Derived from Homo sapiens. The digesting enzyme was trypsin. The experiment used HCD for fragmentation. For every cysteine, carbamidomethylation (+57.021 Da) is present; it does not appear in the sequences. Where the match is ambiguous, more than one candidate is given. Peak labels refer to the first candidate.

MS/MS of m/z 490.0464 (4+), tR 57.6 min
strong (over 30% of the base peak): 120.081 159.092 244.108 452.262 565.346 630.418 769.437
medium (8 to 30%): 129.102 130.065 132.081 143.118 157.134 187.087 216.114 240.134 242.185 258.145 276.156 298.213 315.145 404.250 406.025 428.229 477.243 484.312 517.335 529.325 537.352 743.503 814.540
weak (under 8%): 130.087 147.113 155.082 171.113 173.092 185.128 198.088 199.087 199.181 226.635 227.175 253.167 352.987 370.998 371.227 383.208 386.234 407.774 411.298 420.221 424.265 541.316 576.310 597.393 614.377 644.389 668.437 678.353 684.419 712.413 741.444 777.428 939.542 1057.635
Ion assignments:
| m/z | ion |
|---|---|
| 147.113 | y(1) |
| 276.156 | y(2) |
| 404.250 | y(3) |
| 517.335 | y(4) |
| 630.418 | y(5) |
| 743.503 | y(6) |
| 814.540 | y(7) |
| 407.774 | y(7)(2+) |
| 1057.635 | y(9) |
| 529.325 | y(9)(2+) |
| 614.377 | y(11)(2+) |
| 129.102 | y(1)-H2O |
| 130.087 | y(1)-NH3 |
| 258.145 | y(2)-H2O |
| 452.262 | b(4)-H2O |
| 226.635 | b(4)-H2O(2+) |
| 565.346 | b(5)-H2O |
| 712.413 | b(6)-H2O |
| 769.437 | b(7)-H2O |
| 939.542 | b(9)-H2O |
| 173.092 | a(2) |
| 143.118 | GL-CO internal |
| 157.134 | AL-CO internal |
| 171.113 | GL internal |
| 185.128 | AL internal |
| 199.181 | II-CO internal |
| 216.114 | GW-CO internal |
| 227.175 | II internal |
| 242.185 | LK internal |
| 244.108 | GW internal |
| 298.213 | AII internal |
| 315.145 | GWA internal |
| 371.227 | LKE internal |
| 411.298 | AIIL internal |
| 428.229 | LGWA internal |
| 484.312 | ILKE internal |
| 120.081 | F immonium |
| 159.092 | W immonium |
Sequence: EALRIFGLGWAIILKEK (almost certain, 99%)
PTMs: none
Chemical formula: C94H153N23O22
Calculated monoisotopic mass: 1956.1561 Da
Mass error: +0.2 ppm
Intensity explained: 78%
Measured neutral mass: 1956.156 Da
Order not fixed by the main ion series: E1-F6, G7-L8, G9-W10